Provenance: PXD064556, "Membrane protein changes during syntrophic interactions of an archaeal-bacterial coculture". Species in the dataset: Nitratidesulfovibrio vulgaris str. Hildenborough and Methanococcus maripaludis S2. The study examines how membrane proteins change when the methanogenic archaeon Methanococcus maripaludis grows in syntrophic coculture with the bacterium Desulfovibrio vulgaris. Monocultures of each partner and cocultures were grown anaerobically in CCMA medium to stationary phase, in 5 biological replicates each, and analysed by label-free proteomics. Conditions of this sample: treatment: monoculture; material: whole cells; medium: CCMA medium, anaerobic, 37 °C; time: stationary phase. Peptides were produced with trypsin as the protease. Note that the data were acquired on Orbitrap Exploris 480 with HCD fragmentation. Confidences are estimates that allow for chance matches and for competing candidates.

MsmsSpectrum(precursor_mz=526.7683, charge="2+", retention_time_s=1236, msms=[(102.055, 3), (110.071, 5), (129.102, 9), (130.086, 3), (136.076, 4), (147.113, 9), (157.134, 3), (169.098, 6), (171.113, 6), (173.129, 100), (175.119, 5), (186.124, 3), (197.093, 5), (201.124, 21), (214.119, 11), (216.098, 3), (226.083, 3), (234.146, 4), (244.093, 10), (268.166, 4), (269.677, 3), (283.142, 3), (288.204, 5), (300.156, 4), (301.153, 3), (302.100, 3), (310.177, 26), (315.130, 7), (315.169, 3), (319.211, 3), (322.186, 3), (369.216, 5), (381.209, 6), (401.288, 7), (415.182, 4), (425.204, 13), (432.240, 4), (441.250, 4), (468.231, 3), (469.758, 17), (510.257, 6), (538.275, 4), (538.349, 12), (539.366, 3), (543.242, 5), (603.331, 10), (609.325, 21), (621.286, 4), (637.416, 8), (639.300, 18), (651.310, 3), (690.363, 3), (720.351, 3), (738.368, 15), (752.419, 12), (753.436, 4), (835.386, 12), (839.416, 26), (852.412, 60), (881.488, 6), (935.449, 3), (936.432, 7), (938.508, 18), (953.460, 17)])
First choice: SLNEALDYK
Confidence: fairly high, 95%
PTMs: none; Calculated monoisotopic mass: 1051.5186 Da; Error: +3.3 ppm; Explained intensity: 52%; Cleavages seen: 6 of 8; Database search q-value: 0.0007; Source protein: Tetrahydromethanopterin S-methyltransferase subunit A (or900, Q6LWY9); Location: 201-209; Organism: Methanococcus maripaludis; Order not fixed by the main ion series: S1-L2, A5-L6
Peaks accounted for: 147.113 y1, 310.177 y2, 425.204 y3, 609.325 y5, 738.368 y6, 852.412 y7, 201.124 b2, 315.169 b3, 129.102 y1-H2O, 130.086 y1-NH3, 720.351 y6-H2O, 835.386 y7-NH3, 173.129 a2, 216.098 internal-NE-CO, 226.083 internal-NE-H2O, 244.093 internal-NE, 315.130 internal-NEA, 102.055 immonium E, 136.076 immonium Y
Probable second peptide in the scan: LGEDVHLLR [z=2] - 171.113 b2, 175.119 y1, 288.204 y2, 300.156 b3, 401.288 y3, 415.182 b4, 538.349 y4, 637.416 y5, 651.310 b6, 881.488 y7, 938.508 y8